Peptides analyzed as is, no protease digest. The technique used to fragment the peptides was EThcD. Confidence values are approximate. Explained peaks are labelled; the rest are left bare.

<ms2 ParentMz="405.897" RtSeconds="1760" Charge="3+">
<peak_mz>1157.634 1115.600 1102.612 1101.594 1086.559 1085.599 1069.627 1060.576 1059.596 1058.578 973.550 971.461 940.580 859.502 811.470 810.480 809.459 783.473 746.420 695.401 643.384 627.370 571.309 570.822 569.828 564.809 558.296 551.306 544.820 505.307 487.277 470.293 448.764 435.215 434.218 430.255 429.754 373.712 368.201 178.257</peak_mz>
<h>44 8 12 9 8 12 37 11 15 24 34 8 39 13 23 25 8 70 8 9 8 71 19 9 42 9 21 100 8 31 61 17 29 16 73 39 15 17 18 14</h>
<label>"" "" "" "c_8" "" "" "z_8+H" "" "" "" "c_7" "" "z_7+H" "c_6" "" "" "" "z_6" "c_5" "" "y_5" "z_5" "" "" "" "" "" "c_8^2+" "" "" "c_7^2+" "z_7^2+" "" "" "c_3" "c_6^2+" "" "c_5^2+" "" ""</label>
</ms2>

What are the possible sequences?
MERRRLNQL (99%)

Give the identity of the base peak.
The peak at m/z 551.306 is assigned to c_8^2+, which represents the first 8 residues (MERRRLNQ), charge 2+.